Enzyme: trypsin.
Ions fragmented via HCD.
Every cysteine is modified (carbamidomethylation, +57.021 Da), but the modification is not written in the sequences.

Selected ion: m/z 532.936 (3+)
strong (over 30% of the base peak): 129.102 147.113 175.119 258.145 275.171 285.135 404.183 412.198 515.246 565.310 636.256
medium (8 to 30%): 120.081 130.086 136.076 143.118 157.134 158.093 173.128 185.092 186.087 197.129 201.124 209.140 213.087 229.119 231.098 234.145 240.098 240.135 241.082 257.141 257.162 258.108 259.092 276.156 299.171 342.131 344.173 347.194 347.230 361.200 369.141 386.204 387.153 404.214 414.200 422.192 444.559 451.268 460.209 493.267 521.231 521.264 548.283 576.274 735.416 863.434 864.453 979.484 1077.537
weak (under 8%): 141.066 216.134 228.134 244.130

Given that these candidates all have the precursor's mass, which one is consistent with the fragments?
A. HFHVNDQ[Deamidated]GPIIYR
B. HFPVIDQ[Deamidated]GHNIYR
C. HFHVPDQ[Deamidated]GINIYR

Answer: C

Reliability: very high
Ions assigned:
120.081 imm. F
136.076 imm. Y
158.093 y(1)-NH3
175.119 y(1)
257.141 a(2)
285.135 b(2)
342.131 internal-PDQ[Deamidated]
404.183 b(3)-H2O
414.200 internal-Q[Deamidated]GIN
422.192 b(3)
451.268 y(3)
460.209 b(8)++
493.267 a(4)
521.264 b(4)
548.283 y(4)-NH3
565.310 y(4)
735.416 y(6)
864.453 y(7)
979.484 y(8)